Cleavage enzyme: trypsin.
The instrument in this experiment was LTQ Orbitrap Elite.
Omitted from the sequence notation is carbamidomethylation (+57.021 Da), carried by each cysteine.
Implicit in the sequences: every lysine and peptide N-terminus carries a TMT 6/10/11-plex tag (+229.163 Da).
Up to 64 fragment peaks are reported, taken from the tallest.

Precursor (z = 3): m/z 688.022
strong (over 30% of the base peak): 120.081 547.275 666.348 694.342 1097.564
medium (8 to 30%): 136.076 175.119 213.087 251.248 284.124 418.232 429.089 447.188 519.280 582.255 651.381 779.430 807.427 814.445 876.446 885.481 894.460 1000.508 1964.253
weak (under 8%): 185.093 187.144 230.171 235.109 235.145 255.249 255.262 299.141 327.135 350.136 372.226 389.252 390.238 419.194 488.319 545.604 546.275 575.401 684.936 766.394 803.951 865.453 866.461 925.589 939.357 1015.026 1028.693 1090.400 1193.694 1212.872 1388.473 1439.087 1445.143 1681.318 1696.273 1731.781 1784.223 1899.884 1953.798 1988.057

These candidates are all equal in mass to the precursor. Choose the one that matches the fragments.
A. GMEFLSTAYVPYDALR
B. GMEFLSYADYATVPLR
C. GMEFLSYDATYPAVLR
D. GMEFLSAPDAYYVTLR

D - GMEFLSAPDAYYVTLR.

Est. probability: 0.99
Ions assigned: 120.081: imm(F) | 136.076: imm(Y) | 175.119: y1 | 185.093: internal PD-28 | 213.087: internal PD | 230.171: cleaved tag | 235.109: internal AY | 284.124: internal APD | 299.141: internal YY-28 | 327.135: internal YY | 350.136: internal DAY | 372.226: y3-17 | 389.252: y3 | 390.238: a2 | 418.232: b2 | 447.188: internal PDAY | 488.319: y4 | 519.280: a3 | 547.275: b3 | 651.381: y5 | 666.348: a4 | 694.342: b4 | 779.430: a5 | 807.427: b5 | 814.445: y6 | 866.461: a6 | 876.446: b6-18 | 885.481: y7 | 894.460: b6 | 1000.508: y8 | 1097.564: y9